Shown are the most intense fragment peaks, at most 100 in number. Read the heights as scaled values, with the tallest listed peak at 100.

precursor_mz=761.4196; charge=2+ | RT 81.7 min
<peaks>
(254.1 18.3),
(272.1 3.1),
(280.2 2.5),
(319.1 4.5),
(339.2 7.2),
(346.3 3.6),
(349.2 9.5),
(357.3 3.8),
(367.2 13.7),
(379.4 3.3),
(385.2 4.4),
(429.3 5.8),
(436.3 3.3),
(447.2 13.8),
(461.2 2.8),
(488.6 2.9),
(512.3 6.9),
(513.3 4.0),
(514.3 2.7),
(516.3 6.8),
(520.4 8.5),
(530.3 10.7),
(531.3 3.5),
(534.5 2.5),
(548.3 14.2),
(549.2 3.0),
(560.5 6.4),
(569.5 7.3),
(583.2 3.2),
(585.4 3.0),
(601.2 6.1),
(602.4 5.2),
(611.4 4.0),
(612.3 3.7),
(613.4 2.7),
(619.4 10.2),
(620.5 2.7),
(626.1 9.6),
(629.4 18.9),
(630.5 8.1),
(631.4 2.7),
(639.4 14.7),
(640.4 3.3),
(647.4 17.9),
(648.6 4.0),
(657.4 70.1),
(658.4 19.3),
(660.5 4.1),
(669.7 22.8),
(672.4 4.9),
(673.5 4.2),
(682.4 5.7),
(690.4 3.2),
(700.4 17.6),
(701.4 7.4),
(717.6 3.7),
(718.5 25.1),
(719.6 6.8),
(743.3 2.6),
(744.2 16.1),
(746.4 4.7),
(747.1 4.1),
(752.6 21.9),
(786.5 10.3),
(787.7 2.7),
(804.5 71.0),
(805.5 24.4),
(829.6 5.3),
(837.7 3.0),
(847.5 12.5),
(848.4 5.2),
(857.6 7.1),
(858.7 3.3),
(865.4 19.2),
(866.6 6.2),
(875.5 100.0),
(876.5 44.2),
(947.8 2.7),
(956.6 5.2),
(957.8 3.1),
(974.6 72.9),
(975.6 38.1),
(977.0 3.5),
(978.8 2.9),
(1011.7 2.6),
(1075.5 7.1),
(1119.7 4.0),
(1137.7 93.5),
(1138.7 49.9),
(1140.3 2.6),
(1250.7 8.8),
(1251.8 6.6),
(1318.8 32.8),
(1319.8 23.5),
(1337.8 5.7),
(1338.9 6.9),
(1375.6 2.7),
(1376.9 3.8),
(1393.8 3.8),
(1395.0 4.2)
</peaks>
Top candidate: SPSIYVAFPIKDGK, probability 0.99
PTMs: none; Formula: C72H112N16O20; Monoisotopic mass: 1520.8239 Da; Mass error: +0.5 ppm; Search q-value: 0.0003; Observed mass: 1520.825 Da
What each peak is: b3-H2O = 254.1 | y3 = 319.1 | a4 = 357.3 | b4-H2O = 367.2 | b4 = 385.2 | y4 = 447.2 | a5 = 520.4 | b5-H2O = 530.3 | b5 = 548.3 | b5 isotope = 549.2 | a6 = 619.4 | y11^2 = 626.1 | b6-H2O = 629.4 | b6-H2O isotope = 630.5 | y6-H2O = 639.4 | b6 = 647.4 | y6 = 657.4 | y6 isotope = 658.4 | y12^2 = 669.7 | a7 = 690.4 | b7-H2O = 700.4 | b7-H2O isotope = 701.4 | b7 = 718.5 | b7 isotope = 719.6 | precursor-H2O^2 = 752.6 | y7-H2O = 786.5 | y7 = 804.5 | y7 isotope = 805.5 | b8-H2O = 847.5 | b8-H2O isotope = 848.4 | y8-H2O = 857.6 | y8-H2O isotope = 858.7 | b8 = 865.4 | y8 = 875.5 | y8 isotope = 876.5 | y9-H2O = 956.6 | y9-H2O isotope = 957.8 | y9 = 974.6 | y9 isotope = 975.6 | b10 = 1075.5 | y10-H2O = 1119.7 | y10 = 1137.7 | y10 isotope = 1138.7 | y11 = 1250.7 | y11 isotope = 1251.8 | b12 = 1318.8 | y12 = 1337.8

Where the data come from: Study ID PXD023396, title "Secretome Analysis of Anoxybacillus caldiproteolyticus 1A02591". Source species: Thermaerobacillus caldiproteolyticus. Experimental condition: strain: 1A02591; material: culture supernatant (secretome); medium: casein medium (0.3% casein, 0.2% yeast extract, artificial seawater, pH 7.5); time: 12 h growth at 55°C; extract: TCA/acetone precipitated proteins, trypsin digest; genome: JAEILW000000000. The digesting enzyme was trypsin. Fragment spectra were generated by CID and measured on LTQ Orbitrap Elite. The fragment scans are low resolution (about ±0.5 m/z).